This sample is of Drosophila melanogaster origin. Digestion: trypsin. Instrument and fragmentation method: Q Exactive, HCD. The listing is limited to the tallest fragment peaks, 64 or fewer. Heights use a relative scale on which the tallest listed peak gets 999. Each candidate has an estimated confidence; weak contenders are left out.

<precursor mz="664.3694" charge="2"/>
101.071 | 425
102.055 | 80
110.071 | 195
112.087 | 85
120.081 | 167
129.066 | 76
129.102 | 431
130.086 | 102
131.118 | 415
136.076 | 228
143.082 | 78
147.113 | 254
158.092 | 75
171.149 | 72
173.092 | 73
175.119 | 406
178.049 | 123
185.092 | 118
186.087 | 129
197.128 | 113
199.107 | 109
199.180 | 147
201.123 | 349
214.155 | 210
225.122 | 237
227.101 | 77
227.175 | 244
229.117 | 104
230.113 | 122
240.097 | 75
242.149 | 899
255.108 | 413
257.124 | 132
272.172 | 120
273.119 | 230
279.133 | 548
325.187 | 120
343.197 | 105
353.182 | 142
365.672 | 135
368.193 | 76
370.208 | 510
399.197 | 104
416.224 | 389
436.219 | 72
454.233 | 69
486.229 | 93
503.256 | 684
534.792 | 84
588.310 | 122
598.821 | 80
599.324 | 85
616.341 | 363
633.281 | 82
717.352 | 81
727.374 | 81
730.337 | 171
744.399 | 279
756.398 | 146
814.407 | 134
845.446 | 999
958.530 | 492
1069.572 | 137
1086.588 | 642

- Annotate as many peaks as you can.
  imm Q (101.07), imm R-NH3 (112.09), y1-NH3 (158.09), y1 (175.12), SP internal (185.09), IS internal (201.12), a2 (214.16), b2-NH3 (225.12), TQ internal (230.11), b2 (242.15), QQ internal (257.12), QIT-H2O internal (325.19), QIT internal (343.20), b3-NH3 (353.18), b3 (370.21), y4-NH3 (399.20), y4 (416.22), y5-NH3 (486.23), y5 (503.26), y10-H2O(2+) (534.79), y11-H2O(2+) (598.82), y11-H2O(2+) 13C (599.32), y6 (616.34), y7-NH3 (727.37), y7 (744.40), y8 (845.45), y9 (958.53), y10 (1086.59)

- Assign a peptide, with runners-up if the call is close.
  LQQITQISPSGR
Est. probability: 99%

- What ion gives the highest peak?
  The signal at m/z 845.446 is annotated y8: the last 8 residues (TQISPSGR), charge 1+.

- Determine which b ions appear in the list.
  b2 and b3.

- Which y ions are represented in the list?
  y1, y4, y5, y6, y7, y8, y9 and y10.

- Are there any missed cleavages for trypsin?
  It has none.